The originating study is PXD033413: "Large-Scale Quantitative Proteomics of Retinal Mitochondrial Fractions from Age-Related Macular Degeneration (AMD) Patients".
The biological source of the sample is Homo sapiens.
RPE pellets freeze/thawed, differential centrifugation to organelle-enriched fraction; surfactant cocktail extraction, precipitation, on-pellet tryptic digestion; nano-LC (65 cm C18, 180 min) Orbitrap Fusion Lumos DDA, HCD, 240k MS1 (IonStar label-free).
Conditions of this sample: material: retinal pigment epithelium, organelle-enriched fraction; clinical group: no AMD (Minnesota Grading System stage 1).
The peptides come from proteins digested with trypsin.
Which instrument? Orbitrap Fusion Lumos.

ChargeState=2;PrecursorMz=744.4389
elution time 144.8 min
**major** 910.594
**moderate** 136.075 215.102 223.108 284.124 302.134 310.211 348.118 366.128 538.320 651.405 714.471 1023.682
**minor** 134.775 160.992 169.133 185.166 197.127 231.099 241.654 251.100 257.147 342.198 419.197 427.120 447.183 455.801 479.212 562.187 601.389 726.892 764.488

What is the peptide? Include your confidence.
1. VDSYLPVILDIIK, probability 0.99

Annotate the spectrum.
136.075: immonium Y, 169.133: internal PV-CO, 197.127: internal PV, 215.102: b2, 223.108: internal SY-CO, 251.100: internal SY, 284.124: b3-H2O, 302.134: b3, 310.211: internal LPV, 348.118: internal DSY-H2O, 366.128: internal DSY, 447.183: b4-H2O, 455.801: y8^2+, 479.212: internal DSYL, 538.320: internal PVILD, 601.389: y5, 651.405: internal PVILDI, 714.471: y6, 910.594: y8, 1023.682: y9

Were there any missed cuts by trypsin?
Count: 0.

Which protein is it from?
Prosaposin (PSAP, P07602), residues 110 to 122.